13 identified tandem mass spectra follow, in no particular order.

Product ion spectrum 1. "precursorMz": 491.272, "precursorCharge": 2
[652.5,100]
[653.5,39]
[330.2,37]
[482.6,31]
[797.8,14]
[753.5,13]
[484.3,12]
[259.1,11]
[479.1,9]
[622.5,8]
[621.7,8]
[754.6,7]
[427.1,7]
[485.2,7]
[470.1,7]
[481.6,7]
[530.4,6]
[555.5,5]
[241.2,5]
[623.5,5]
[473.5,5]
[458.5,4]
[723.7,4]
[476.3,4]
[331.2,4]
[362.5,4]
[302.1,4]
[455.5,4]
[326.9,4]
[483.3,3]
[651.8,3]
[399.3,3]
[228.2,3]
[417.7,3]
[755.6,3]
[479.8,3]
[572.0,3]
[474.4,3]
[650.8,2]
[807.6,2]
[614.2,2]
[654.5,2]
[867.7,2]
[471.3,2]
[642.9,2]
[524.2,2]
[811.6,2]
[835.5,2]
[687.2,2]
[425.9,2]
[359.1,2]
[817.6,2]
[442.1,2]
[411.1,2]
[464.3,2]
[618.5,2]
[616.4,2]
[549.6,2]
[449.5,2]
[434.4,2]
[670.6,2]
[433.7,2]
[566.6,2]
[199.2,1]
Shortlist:
1. [Acetyl]-SEAPAPLVR, probability 0.98
Formula: C43H72N12O14
Measured neutral mass: 980.529 Da
Ions assigned:
241.2 b2-H2O+
259.1 b2+
302.1 a3+
330.2 b3+
427.1 b4+
482.6 precursor-H2O++
484.3 y4+
555.5 y5+
652.5 y6+
653.5 y6+ iso1
807.6 b8+

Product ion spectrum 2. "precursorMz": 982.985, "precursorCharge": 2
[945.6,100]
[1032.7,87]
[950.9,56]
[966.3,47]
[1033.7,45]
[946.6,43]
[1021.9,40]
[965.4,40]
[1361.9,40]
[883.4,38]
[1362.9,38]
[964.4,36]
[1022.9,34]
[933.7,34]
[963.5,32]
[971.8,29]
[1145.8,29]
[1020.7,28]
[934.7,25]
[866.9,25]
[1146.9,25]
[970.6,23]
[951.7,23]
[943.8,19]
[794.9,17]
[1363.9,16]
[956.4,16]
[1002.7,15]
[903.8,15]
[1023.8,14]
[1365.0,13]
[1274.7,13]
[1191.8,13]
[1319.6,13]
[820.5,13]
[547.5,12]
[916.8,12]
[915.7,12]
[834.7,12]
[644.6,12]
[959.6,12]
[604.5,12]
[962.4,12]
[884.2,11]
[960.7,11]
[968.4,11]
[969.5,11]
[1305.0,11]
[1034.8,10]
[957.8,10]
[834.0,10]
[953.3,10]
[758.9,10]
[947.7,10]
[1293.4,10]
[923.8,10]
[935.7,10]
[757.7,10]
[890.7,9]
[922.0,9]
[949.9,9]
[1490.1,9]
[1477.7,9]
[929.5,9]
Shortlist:
1. YVELVSELSPDWASNQK, probability 0.90
Formula: C88H133N21O30
Measured neutral mass: 1963.955 Da
Ions assigned:
547.5 y5+
604.5 b5+
820.5 b7+
915.7 b8-H2O+
933.7 b8+
934.7 b8+ iso1
945.6 y8+
946.6 y8+ iso1
1002.7 b9-H2O+
1020.7 b9+
1032.7 y9+
1033.7 y9+ iso1
1145.8 y10+
1146.9 y10+ iso1
1274.7 y11+
1361.9 y12+
1362.9 y12+ iso1

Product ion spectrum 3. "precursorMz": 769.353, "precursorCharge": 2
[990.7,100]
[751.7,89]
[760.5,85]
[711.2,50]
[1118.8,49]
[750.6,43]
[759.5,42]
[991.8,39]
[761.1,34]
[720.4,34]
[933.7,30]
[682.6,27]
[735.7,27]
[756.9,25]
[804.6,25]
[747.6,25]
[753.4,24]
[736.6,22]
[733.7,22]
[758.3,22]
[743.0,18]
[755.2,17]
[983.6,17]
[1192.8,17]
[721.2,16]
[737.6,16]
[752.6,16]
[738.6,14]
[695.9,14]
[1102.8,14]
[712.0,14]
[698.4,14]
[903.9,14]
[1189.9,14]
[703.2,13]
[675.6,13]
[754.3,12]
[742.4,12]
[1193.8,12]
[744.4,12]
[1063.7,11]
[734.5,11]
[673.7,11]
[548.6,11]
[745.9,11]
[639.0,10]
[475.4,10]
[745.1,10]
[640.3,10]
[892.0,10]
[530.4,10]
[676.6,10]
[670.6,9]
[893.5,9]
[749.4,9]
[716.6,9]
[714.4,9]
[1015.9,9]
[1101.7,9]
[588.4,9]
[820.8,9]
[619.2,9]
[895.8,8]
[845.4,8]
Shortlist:
1. SSSSAQGEESLEQAK, probability 0.99
Formula: C60H100N18O29
Protein match: Uncharacterized protein (SELMODRAFT_448920, D8TB65)
Measured neutral mass: 1536.691 Da
Ions assigned:
475.4 y4+
530.4 b6-H2O+
588.4 y5+ or b7-NH3+
639.0 y12++
675.6 y6+
682.6 y13++
760.5 precursor-H2O++
804.6 y7+
933.7 y8+
990.7 y9+
991.8 y9+ iso1
1063.7 b11+
1101.7 y10-NH3+
1118.8 y10+
1189.9 y11+

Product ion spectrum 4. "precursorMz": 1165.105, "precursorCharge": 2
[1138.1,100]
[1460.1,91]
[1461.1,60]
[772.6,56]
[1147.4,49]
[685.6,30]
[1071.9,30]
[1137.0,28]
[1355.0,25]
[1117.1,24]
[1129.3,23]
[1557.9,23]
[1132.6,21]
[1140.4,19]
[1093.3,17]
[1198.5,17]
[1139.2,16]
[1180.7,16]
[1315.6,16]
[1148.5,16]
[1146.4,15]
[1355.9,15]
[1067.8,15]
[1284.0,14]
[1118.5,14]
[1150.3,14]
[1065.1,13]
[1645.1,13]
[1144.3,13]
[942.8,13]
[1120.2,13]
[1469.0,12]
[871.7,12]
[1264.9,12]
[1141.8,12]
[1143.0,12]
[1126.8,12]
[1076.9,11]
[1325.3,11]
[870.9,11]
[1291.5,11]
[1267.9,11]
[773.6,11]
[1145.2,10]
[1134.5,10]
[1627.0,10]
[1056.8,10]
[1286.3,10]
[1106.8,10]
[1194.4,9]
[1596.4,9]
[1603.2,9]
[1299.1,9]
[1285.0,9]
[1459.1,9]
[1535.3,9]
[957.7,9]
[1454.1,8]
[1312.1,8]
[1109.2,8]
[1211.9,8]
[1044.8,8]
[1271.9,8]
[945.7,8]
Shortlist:
1. VDLFENGTVAIVEAVSPELGNR, probability 0.90
Formula: C102H165N27O35
Measured neutral mass: 2328.195 Da
Ions assigned:
685.6 y6+
772.6 y7+
773.6 y7+ iso1
871.7 y8+
942.8 y9+
957.7 b9-H2O+
1071.9 y10+
1141.8 b11-H2O+
1284.0 y12+
1285.0 y12+ iso1
1355.0 y13+
1355.9 y13+ iso1
1454.1 y14+
1459.1 b14+
1557.9 b15+
1627.0 b16-H2O+
1645.1 b16+

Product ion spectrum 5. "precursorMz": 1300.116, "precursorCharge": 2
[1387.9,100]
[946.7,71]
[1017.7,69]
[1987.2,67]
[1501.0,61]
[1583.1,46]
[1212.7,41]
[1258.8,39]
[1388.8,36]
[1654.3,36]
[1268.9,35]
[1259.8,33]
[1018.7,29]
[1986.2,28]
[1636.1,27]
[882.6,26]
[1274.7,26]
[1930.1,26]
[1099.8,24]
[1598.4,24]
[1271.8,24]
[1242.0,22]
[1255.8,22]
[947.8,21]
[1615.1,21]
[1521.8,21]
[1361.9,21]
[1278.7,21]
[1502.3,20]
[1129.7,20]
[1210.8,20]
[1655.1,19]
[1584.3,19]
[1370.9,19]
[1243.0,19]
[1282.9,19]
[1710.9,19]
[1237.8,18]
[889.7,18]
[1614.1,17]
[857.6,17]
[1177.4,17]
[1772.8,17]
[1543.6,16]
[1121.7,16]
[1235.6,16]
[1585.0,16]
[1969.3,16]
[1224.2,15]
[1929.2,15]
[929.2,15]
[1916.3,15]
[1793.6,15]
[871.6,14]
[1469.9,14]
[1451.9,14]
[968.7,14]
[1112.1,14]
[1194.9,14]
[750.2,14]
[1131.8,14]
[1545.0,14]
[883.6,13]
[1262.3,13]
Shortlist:
1. TAGADVVGGEELIEQIAGGFM[Oxidation]EFDK, probability 0.90
Formula: C113H175N27O41S
Measured neutral mass: 2598.217 Da
Ions assigned:
857.6 b10+
871.6 y7-H2O+
889.7 y7+
946.7 y8+
947.8 y8+ iso1
968.7 b11-H2O+
1017.7 y9+
1018.7 y9+ iso1
1099.8 b12+
1194.9 b13-H2O+
1212.7 b13+
1258.8 y11+
1259.8 y11+ iso1
1370.9 y12-NH3+
1387.9 y12+
1388.8 y12+ iso1
1451.9 b15-H2O+
1469.9 b15+
1501.0 y13+
1583.1 b16+
1614.1 y14+
1615.1 y14+ iso1
1636.1 b17-H2O+
1654.3 b17+
1655.1 b17+ iso1
1929.2 y17+
1986.2 y18+

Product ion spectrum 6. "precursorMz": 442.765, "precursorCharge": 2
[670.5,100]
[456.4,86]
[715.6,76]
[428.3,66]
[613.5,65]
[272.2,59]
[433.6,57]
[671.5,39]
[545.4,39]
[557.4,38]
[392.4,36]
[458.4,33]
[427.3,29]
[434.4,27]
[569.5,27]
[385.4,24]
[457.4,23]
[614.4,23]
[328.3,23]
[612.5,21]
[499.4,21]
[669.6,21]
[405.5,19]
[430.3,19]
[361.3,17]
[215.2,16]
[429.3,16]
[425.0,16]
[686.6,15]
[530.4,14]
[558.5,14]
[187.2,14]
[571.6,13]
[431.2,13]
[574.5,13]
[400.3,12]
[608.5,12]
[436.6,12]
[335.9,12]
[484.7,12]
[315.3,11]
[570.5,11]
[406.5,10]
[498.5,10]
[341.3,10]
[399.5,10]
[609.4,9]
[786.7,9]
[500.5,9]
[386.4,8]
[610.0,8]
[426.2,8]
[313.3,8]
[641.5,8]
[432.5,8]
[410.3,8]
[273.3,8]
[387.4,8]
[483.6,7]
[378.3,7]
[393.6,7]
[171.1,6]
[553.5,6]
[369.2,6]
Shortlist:
1. TLLVADPR, probability 0.90
2. ITGIDLPR, probability 0.10
More than one sequence is compatible with the scan.
Formula: C39H69N11O12
Measured neutral mass: 883.515 Da
Ions assigned under the best match:
187.2 a2+
215.2 b2+
272.2 y2+
328.3 b3+
335.9 y6++
369.2 y3-H2O+
392.4 y7++
427.3 b4+
433.6 precursor-H2O++
458.4 y4+
498.5 b5+
557.4 y5+
558.5 y5+ iso1
613.5 b6+
614.4 b6+ iso1
670.5 y6+
671.5 y6+ iso1

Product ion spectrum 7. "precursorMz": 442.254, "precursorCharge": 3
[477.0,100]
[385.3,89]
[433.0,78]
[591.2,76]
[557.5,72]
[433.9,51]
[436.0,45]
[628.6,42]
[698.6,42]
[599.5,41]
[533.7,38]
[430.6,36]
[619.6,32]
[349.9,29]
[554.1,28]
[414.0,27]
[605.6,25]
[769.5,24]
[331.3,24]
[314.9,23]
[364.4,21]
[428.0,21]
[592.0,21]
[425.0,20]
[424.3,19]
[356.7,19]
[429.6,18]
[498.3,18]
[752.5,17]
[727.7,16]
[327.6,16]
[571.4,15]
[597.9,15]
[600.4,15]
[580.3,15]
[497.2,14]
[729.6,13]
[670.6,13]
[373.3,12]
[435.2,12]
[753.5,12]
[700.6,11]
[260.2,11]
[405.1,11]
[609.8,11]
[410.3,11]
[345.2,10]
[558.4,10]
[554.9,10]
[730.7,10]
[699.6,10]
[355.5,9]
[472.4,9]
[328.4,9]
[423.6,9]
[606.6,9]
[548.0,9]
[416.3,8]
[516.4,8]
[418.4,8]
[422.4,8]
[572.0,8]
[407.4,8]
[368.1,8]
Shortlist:
1. SGDLPQPIKLEK, probability 0.99
Formula: C59H101N15O19
Measured neutral mass: 1323.740 Da
Ions assigned:
260.2 b3+
364.4 y6++
373.3 b4+
407.4 y11-H2O+++
477.0 y8++
533.7 y9++
591.2 y10++
619.6 y11++

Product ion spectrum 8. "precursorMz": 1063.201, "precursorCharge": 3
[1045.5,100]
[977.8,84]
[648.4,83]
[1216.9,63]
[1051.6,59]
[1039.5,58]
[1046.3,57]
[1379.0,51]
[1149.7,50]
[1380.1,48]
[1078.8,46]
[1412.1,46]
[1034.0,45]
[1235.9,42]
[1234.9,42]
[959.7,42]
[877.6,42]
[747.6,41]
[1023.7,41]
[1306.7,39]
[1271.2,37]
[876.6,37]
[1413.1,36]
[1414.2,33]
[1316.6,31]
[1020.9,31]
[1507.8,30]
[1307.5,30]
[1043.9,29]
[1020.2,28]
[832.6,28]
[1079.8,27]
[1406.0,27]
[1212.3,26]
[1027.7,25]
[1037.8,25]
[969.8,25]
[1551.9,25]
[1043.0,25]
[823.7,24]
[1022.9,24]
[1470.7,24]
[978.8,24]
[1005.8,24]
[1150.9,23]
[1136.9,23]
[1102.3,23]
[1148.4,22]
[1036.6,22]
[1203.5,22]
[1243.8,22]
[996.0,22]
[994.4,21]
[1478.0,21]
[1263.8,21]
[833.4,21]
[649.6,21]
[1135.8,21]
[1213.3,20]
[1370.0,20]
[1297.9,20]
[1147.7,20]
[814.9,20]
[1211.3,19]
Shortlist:
1. LTGSTVYQTALVDQWIDFATTEVDTSLGR, probability 0.90
Formula: C141H219N35O49
Protein match: Uncharacterized protein (SELMODRAFT_98733, D8RPJ6)
Measured neutral mass: 3186.581 Da
Ions assigned:
648.4 y6+
649.6 y6+ iso1
747.6 y7+
823.7 b15-H2O++
832.6 b15++ or b8-H2O+
876.6 y8+
977.8 y9+ or y17++
1020.2 b18++
1022.9 b10+
1078.8 y10+
1079.8 y10+ iso1
1135.8 b11+
1149.7 y11+
1150.9 y11+ iso1
1212.3 b22-H2O++
1234.9 b12+
1370.0 b25-H2O++
1379.0 b25++
1412.1 y13+
1413.1 y13+ iso1
1478.0 b14+

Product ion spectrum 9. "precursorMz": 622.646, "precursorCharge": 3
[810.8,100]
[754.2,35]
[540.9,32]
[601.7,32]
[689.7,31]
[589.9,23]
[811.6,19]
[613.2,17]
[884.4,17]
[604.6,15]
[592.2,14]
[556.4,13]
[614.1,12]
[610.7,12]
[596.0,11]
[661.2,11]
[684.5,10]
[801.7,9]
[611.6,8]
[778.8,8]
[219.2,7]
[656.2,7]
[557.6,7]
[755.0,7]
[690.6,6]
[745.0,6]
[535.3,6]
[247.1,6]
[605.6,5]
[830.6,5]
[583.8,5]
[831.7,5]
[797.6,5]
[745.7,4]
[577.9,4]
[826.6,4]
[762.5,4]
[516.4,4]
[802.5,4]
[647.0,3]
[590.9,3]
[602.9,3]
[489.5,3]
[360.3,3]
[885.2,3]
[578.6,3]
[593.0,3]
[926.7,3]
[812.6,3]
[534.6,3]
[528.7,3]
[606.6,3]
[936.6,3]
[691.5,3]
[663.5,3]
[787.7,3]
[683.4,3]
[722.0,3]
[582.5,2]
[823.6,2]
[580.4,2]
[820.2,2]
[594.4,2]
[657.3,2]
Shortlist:
1. VFLEGHKEELQAM[Oxidation]YR, probability 0.99
Formula: C83H128N22O25S
Measured neutral mass: 1864.916 Da
Ions assigned:
360.3 b3+
489.5 b4+
540.9 y13+++
556.4 y4+
589.9 y14+++
592.2 b10++
661.2 y10++
683.4 b6+
684.5 y5+
689.7 y11++
754.2 y12++
797.6 y6+
801.7 y13-H2O++
810.8 y13++
884.4 y14++

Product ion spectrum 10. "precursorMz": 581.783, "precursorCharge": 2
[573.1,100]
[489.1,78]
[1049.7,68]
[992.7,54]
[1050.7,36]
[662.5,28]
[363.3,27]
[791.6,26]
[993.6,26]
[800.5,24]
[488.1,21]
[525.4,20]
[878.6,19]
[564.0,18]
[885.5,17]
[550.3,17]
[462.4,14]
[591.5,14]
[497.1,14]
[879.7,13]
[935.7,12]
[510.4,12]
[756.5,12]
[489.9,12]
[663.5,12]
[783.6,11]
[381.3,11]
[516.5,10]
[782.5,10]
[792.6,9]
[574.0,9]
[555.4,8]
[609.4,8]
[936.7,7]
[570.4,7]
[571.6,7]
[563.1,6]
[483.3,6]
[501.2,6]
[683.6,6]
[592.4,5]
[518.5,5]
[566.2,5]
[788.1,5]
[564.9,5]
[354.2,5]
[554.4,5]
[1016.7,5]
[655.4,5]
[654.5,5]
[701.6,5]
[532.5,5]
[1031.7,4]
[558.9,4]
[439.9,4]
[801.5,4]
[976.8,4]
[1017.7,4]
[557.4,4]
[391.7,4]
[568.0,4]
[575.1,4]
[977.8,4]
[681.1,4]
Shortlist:
1. IGGGSEAEVSEK, probability 0.99
Formula: C47H79N13O21
Protein match: Uncharacterized protein (SELMODRAFT_108429, D8S490)
Measured neutral mass: 1161.551 Da
Ions assigned:
363.3 y3+
439.9 y8++
462.4 y4+
483.3 b6-H2O+
488.1 y10-H2O++
497.1 y10++
525.4 y11++
554.4 b7-H2O+
573.1 precursor-H2O++
591.5 y5+
592.4 y5+ iso1
662.5 y6+
663.5 y6+ iso1
701.6 b8+
782.5 b9-H2O+
791.6 y7+
792.6 y7+ iso1
800.5 b9+
801.5 b9+ iso1
878.6 y8+
879.7 y8+ iso1
935.7 y9+
936.7 y9+ iso1
992.7 y10+
993.6 y10+ iso1
1016.7 b11+
1049.7 y11+
1050.7 y11+ iso1

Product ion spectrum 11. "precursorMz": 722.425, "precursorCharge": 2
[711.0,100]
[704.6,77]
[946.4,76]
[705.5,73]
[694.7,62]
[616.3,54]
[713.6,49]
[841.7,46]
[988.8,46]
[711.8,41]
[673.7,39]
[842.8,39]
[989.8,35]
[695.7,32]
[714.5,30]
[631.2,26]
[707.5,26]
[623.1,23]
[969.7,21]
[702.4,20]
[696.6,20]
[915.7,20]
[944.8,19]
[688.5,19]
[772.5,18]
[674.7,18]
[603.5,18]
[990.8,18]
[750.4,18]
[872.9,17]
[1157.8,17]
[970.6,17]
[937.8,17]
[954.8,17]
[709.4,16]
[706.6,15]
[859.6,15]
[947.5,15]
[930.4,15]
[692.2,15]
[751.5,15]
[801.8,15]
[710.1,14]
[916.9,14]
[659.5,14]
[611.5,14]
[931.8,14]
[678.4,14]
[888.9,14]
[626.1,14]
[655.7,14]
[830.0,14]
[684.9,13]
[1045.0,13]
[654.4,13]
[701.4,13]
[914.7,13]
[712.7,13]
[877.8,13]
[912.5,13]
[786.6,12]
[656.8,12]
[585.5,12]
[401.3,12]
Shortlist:
1. AEVGVFFPPIVLR, probability 0.85
2. none of these, probability 0.15
Formula: C71H110N16O16
Measured neutral mass: 1442.835 Da
Ions assigned:
585.5 b6-H2O+
603.5 b6+
694.7 y6+
695.7 y6+ iso1
713.6 precursor-H2O++
750.4 b7+
841.7 y7+
944.8 b9+
988.8 y8+
989.8 y8+ iso1

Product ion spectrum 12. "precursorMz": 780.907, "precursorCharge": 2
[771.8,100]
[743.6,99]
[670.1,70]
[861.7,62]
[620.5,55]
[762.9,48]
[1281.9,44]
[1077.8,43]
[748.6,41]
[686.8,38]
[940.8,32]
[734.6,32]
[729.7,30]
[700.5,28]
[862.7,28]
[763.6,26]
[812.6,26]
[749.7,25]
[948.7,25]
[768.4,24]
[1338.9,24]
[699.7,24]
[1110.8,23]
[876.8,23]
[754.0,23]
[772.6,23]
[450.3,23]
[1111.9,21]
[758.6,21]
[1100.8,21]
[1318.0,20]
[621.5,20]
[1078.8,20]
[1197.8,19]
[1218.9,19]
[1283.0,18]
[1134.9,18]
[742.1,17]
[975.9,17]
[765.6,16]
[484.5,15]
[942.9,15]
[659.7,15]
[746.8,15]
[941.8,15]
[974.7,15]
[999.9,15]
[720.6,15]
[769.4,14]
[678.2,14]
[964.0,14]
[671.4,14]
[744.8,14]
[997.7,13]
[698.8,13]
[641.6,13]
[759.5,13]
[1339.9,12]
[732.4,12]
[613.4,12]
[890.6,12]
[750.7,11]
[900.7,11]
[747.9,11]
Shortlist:
1. LLLAIHEASEGFGFG, probability 0.99
Formula: C73H109N17O21
Measured neutral mass: 1559.799 Da
Ions assigned:
484.5 y5+
613.4 y6+
670.1 b13++
700.5 y7+
743.6 b14++
861.7 b8+
862.7 b8+ iso1
948.7 b9+
1077.8 b10+
1078.8 b10+ iso1
1134.9 b11+
1281.9 b12+
1283.0 b12+ iso1
1338.9 b13+
1339.9 b13+ iso1

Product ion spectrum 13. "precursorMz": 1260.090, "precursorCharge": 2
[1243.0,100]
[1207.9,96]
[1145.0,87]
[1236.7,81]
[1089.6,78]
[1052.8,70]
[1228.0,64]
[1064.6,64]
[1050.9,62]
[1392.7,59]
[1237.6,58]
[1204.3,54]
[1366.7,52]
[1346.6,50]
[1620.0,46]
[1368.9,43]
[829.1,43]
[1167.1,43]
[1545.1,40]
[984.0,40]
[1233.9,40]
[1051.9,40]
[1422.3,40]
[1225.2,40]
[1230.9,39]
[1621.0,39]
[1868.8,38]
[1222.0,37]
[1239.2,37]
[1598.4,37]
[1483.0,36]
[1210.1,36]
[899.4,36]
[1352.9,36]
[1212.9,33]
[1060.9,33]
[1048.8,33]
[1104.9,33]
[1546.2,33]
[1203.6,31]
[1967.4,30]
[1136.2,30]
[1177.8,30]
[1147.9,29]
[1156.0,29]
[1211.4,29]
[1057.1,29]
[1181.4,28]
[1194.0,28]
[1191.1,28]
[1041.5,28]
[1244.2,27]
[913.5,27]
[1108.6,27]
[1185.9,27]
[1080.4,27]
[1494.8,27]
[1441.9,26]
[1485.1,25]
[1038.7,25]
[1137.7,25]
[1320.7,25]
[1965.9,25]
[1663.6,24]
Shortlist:
1. NTQPNPTFHNFGDSNFLVADQR, probability 0.90
Formula: C110H159N33O36
Measured neutral mass: 2518.165 Da
Ions assigned:
1194.0 y21-H2O++
1368.9 y12+
1620.0 y14+
1621.0 y14+ iso1

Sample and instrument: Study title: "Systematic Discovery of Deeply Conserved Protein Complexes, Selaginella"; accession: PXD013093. organism=Selaginella moellendorffii. Digest: trypsin. The spectra were recorded on Orbitrap Fusion Lumos. MS2 resolution: low (0.5 m/z tolerance).